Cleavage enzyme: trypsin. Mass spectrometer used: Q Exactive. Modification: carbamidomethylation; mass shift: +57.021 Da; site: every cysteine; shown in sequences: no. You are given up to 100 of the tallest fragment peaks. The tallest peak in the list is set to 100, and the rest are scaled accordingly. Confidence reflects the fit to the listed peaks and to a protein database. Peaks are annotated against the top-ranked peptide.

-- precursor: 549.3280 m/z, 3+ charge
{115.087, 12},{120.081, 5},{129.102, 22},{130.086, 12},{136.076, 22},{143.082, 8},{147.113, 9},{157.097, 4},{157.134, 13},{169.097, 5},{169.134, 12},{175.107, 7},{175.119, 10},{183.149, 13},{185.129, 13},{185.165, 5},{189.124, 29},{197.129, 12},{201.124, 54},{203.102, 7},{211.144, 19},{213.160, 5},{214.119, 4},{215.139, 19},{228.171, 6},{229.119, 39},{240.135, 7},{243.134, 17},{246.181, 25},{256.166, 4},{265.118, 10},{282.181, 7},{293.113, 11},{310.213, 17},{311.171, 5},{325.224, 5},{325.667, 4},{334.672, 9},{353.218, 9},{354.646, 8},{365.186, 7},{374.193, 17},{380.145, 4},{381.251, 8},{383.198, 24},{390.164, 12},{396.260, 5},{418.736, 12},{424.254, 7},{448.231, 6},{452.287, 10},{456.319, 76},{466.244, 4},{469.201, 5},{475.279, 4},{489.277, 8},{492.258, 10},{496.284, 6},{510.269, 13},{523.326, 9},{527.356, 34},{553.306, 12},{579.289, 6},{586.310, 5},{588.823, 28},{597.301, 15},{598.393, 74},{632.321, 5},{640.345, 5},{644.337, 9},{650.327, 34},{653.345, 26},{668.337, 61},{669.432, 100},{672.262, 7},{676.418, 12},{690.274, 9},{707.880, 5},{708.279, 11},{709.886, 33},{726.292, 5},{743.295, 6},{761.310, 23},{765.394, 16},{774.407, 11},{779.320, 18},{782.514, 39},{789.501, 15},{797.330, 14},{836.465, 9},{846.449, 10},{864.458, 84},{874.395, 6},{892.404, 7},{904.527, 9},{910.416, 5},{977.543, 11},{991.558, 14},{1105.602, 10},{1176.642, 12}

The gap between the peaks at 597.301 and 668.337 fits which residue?
Gap: 71.036 | Match: alanine (A) | Residue mass: 71.037

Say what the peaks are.
internal-AA-28 115.087; y1-18 129.102; y1-17 130.086; internal-AA 143.082; y1 147.113; internal-LA-28 157.134; internal-AP 169.097; internal-PV-28 169.134; a2 175.107; internal-PI-28 183.149; internal-LA 185.129; internal-VL-28 185.165; internal-PV 197.129; b2 203.102; internal-PI 211.144; internal-VL 213.160; internal-AAA 214.119; y2-18 228.171; internal-AAP 240.135; y2 246.181; internal-LAA 256.166; internal-API 282.181; internal-PVL 310.213; internal-AAAP 311.171; b7-18^2+ 325.667; b7^2+ 334.672; internal-AAPI 353.218; b8-18^2+ 374.193; internal-APVL 381.251; b8^2+ 383.198; internal-PVLAA 452.287; y4 456.319; b10^2+ 489.277; b5-18 492.258; b5 510.269; internal-PVLAAA 523.326; y5 527.356; b6-18 579.289; b6 597.301; y6 598.393; a7 640.345; b7-18 650.327; b7 668.337; y7 669.432; b8 765.394; y8 782.514; a9 836.465; b9-18 846.449; b9 864.458; b10 977.543

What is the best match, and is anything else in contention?
TTAVHSAPVLAAAPIVK (confident)

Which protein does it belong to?
LP19160p (Dmel\CG13044, Q9VV23), residues 80 to 96.